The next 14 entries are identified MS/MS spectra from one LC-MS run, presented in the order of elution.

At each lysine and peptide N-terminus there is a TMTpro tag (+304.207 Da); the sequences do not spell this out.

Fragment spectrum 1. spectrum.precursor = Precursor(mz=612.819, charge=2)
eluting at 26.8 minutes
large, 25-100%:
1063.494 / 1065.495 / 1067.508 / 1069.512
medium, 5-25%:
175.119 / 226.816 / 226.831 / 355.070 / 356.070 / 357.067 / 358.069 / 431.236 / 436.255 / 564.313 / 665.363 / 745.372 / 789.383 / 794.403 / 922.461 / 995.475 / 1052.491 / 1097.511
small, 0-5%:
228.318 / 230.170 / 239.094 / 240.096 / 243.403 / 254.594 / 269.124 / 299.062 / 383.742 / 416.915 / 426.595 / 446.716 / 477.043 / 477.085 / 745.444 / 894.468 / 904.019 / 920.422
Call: MQTEQQR - fairly high
Calculated monoisotopic mass: 1223.6253 Da
Matched peaks:
175.119 y1 +R
431.236 y3 +QQ
789.383 y6 +QTE
436.255 b1 +M
564.313 b2 +Q
665.363 b3 +T
794.403 b4 +E
922.461 b5 +Q
894.468 a5

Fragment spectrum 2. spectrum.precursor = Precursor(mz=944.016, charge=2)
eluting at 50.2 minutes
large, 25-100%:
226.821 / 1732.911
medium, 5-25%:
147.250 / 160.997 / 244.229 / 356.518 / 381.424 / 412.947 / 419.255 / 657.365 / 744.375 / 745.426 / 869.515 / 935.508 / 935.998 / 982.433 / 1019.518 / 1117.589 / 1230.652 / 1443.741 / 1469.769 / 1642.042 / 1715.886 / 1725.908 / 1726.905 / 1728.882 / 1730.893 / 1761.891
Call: NHTIVSNESAEIIR - fairly high
Calculated monoisotopic mass: 1886.0182 Da
Matched peaks:
1117.589 y10
1230.652 y11 +I
419.255 b1 +N
657.365 b3 +HT
869.515 b5 +IV
935.508 prec-NH3++

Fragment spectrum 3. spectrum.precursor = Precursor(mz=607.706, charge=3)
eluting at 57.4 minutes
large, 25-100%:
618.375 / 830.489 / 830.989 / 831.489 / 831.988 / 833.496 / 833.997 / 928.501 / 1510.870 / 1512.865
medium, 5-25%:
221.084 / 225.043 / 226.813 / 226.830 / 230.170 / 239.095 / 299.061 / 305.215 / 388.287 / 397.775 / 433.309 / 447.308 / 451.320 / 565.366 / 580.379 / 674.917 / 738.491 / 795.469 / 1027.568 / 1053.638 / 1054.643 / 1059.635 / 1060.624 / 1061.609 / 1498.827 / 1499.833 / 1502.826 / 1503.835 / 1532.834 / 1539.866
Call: GKVPMNIVAQR - fairly high
Calculated monoisotopic mass: 1820.0952 Da
Matched peaks:
928.501 y8
1027.568 y9 +V
397.775 b2++ +GK
447.308 b3++ +V
618.375 b6++ +PMN
674.917 b7++ +I
305.215 tag ion

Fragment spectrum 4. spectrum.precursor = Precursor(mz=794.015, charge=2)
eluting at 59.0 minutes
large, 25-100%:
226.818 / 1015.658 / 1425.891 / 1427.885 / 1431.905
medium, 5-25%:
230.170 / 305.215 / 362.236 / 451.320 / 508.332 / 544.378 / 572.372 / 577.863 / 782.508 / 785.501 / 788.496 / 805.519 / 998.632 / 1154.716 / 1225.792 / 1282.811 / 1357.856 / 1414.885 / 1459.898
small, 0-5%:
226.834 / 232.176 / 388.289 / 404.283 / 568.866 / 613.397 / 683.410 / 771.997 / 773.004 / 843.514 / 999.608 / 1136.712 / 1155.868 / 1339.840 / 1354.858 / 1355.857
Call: GPIPLPTRK - fairly high
Calculated monoisotopic mass: 1586.0165 Da
Matched peaks:
451.320 y1 +K
805.519 y4 +PTR
1015.658 y6 +PL
508.332 y6++
1225.792 y8 +PI
613.397 y8++
362.236 b1 +G
572.372 b3 +PI
782.508 b5 +PL
1136.712 b8 +PTR
568.866 b8++
788.496 y4-NH3
998.632 y6-NH3
544.378 a3
785.501 prec-NH3++
305.215 tag ion

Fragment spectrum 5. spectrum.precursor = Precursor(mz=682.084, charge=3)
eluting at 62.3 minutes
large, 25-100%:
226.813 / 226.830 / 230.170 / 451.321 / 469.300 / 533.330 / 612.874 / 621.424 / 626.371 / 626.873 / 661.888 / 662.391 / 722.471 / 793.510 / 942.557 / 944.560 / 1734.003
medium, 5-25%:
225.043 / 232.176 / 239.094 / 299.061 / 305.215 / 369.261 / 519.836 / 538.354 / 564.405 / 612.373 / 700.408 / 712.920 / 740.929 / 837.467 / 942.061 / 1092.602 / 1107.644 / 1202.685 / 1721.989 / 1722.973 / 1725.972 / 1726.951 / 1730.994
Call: KAEQWATGLK - high
Calculated monoisotopic mass: 2043.2298 Da
Matched peaks:
451.321 y1 +K
564.405 y2 +L
621.424 y3 +G
722.471 y4 +T
793.510 y5 +A
1107.644 y7 +QW
369.261 b1++ +K
469.300 b3++ +AE
533.330 b4++ +Q
626.371 b5++ +W
661.888 b6++ +A
740.929 b8++ +TG
305.215 tag ion
626.873 b5++ isotope
662.391 b6++ isotope

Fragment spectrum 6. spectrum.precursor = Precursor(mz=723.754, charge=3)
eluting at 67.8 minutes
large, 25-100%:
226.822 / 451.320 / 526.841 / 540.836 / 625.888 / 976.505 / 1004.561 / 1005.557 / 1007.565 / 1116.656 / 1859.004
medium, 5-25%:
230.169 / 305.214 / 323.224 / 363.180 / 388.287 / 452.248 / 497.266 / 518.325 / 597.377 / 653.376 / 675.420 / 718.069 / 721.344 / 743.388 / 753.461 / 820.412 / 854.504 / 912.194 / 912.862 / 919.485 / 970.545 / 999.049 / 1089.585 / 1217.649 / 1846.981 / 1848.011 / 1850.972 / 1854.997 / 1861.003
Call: SKQQIGVVGMAVMGR - high
Calculated monoisotopic mass: 2168.2419 Da
Matched peaks:
363.180 y3 +MGR
721.344 y7
820.412 y8 +V
919.485 y9 +V
976.505 y10 +G
1089.585 y11 +I
1217.649 y12 +Q
540.836 b4++
597.377 b5++ +I
625.888 b6++ +G
675.420 b7++ +V
753.461 b9++ +VG
854.504 b11++ +MA
718.069 prec-NH3+++
305.214 tag ion

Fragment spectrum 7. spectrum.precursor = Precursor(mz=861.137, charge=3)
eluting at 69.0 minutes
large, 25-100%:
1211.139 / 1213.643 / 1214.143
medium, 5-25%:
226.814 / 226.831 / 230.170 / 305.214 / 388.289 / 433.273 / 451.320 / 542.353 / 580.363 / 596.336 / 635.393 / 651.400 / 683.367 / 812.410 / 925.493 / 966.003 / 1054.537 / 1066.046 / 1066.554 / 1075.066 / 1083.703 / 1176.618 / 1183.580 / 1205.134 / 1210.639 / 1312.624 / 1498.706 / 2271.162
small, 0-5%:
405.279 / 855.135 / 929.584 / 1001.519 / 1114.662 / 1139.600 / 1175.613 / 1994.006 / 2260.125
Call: QYSELEEEWKAEK - high
Calculated monoisotopic mass: 2580.3893 Da
Matched peaks:
451.320 y1 +K
580.363 y2 +E
651.400 y3 +A
1083.703 y4 +K
542.353 y4++
635.393 y5++ +W
1075.066 y12++
433.273 b1 +Q
596.336 b2 +Y
683.367 b3 +S
812.410 b4 +E
925.493 b5 +L
1054.537 b6 +E
1183.580 b7 +E
1312.624 b8 +E
1498.706 b9 +W
966.003 b10++ +K
1001.519 b11++ +A
1066.046 b12++ +E
1066.554 y12-NH3++
405.279 a1
855.135 prec-H2O+++
305.214 tag ion

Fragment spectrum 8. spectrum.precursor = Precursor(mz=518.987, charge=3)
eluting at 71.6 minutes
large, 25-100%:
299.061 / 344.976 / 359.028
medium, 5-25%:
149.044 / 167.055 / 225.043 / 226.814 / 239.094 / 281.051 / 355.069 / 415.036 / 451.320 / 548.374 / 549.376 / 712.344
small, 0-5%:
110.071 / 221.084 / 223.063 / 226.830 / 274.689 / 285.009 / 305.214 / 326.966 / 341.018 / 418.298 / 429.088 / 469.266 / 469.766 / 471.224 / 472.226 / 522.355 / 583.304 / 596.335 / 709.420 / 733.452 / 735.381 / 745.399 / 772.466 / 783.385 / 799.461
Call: SGFLIPNAK - fairly high
Calculated monoisotopic mass: 1553.9427 Da
Matched peaks:
451.320 y1 +K
522.355 y2 +A
733.452 y4 +PN
596.335 b3 +SGF
709.420 b4 +L
305.214 tag ion

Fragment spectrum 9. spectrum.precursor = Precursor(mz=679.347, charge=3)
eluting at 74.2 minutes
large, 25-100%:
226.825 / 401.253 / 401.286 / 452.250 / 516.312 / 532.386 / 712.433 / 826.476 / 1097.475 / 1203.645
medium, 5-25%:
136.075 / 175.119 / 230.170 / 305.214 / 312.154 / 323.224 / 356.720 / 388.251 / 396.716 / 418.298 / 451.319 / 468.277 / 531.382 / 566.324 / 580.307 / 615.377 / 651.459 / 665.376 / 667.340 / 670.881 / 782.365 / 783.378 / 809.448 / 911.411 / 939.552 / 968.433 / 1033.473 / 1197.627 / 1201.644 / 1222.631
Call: M(+15.99)QSDEGEINPVDILR - high
Calculated monoisotopic mass: 2035.0217 Da
Matched peaks:
175.119 y1 +R
401.286 y3 +IL
516.312 y4 +D
615.377 y5 +V
712.433 y6 +P
356.720 y6++
826.476 y7 +N
939.552 y8 +I
452.250 b1 +M(+15.99)
580.307 b2 +Q
667.340 b3 +S
782.365 b4 +D
911.411 b5 +E
968.433 b6 +G
1097.475 b7 +E
809.448 y7-NH3
1033.473 b7-CH4SO
312.154 internal-PVD
305.214 tag ion

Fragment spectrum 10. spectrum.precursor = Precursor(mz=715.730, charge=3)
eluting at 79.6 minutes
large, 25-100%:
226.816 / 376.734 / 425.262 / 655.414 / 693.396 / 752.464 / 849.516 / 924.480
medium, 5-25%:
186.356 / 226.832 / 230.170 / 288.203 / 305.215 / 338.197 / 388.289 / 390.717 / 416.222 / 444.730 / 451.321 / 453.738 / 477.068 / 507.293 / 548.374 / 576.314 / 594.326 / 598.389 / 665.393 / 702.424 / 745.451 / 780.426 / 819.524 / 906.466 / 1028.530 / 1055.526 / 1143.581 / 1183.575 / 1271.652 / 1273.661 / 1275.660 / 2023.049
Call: MASVSSGMQLPPGFK - high
Calculated monoisotopic mass: 2144.1619 Da
Matched peaks:
451.321 y1 +K
598.389 y2 +F
655.414 y3 +G
752.464 y4 +P
376.734 y4++
849.516 y5 +P
425.262 y5++
507.293 b2 +MA
594.326 b3 +S
693.396 b4 +V
780.426 b5 +S
924.480 b7 +SG
1055.526 b8 +M
1183.575 b9 +Q
576.314 b3-H2O
906.466 b7-H2O
305.215 tag ion

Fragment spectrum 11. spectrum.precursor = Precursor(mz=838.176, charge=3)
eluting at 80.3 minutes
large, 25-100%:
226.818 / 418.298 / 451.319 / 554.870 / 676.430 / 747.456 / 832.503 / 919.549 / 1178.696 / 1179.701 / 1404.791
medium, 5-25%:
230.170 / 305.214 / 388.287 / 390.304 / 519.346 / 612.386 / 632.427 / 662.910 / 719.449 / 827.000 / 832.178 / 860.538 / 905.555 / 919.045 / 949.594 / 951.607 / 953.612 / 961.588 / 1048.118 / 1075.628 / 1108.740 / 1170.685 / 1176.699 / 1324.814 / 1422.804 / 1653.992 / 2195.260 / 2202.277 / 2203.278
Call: LTLDITNLTDKPQK - high
Calculated monoisotopic mass: 2511.5094 Da
Matched peaks:
451.319 y1 +K
676.430 y3 +PQ
1108.740 y4 +K
554.870 y4++
612.386 y5++ +D
1324.814 y6 +T
662.910 y6++
719.449 y7++ +L
827.000 y9++ +TN
1048.118 y13++
418.298 b1 +L
519.346 b2 +T
632.427 b3 +L
747.456 b4 +D
860.538 b5 +I
961.588 b6 +T
1075.628 b7 +N
1404.791 b10 +LTD
919.045 b11++ +K
1170.685 b8-H2O
390.304 a1
832.178 prec-H2O+++
832.503 prec-NH3+++
305.214 tag ion
919.549 b11++ isotope

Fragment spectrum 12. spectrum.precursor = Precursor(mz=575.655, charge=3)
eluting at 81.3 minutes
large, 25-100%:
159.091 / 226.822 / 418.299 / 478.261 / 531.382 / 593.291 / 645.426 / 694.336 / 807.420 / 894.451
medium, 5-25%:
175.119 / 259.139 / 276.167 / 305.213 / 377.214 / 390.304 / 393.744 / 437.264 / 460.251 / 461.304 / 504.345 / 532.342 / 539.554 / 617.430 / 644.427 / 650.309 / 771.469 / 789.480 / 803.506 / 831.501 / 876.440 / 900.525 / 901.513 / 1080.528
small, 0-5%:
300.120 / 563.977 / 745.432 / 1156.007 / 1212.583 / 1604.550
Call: LINWSLTDTTTR - high
Calculated monoisotopic mass: 1723.9429 Da
Matched peaks:
175.119 y1 +R
276.167 y2 +T
377.214 y3 +T
478.261 y4 +T
593.291 y5 +D
694.336 y6 +T
807.420 y7 +L
894.451 y8 +S
1080.528 y9 +W
418.299 b1 +L
531.382 b2 +I
645.426 b3 +N
831.501 b4 +W
259.139 y2-NH3
460.251 y4-H2O
876.440 y8-H2O
900.525 b5-H2O
901.513 b5-NH3
390.304 a1
617.430 a3
803.506 a4
159.091 imm(W)
305.213 tag ion

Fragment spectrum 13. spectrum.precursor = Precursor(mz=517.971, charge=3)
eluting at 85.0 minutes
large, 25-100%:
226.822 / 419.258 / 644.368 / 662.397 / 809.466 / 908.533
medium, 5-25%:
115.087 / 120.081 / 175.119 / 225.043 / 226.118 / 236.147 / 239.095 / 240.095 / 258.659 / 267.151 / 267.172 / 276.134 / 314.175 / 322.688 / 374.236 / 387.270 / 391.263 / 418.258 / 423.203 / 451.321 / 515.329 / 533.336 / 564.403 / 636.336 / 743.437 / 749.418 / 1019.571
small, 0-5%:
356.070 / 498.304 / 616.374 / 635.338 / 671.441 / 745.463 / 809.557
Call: NPQVFFQVLR - high
Calculated monoisotopic mass: 1550.8894 Da
Matched peaks:
175.119 y1 +R
387.270 y3 +VL
515.329 y4 +Q
662.397 y5 +F
809.466 y6 +F
908.533 y7 +V
419.258 b1 +N
644.368 b3 +PQ
743.437 b4 +V
498.304 b2-H2O
1019.571 b6-H2O
391.263 a1
616.374 a3
226.118 internal-PQ
276.134 internal-FQ
423.203 internal-FFQ
120.081 imm(F)

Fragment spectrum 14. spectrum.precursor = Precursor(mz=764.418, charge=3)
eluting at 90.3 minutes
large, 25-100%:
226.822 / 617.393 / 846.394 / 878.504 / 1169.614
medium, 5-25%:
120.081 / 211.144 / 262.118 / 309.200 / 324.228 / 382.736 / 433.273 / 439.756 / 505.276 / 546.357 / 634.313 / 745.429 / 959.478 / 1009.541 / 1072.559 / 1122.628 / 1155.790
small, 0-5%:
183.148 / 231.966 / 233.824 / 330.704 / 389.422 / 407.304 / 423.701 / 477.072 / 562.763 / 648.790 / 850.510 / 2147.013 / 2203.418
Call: QLAFNMLPLLPDSEGSVR - high
Calculated monoisotopic mass: 2290.2316 Da
Matched peaks:
634.313 y6
846.394 y8 +PD
423.701 y8++
959.478 y9 +L
1072.559 y10 +L
1169.614 y11 +P
433.273 b1 +Q
546.357 b2 +L
617.393 b3 +A
878.504 b5 +FN
1009.541 b6 +M
1122.628 b7 +L
850.510 a5
183.148 internal-LP-CO
211.144 internal-LP
262.118 internal-FN
324.228 internal-LPL
120.081 imm(F)

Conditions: Digestion: trypsin. Mass spectrometer: Orbitrap Fusion Lumos.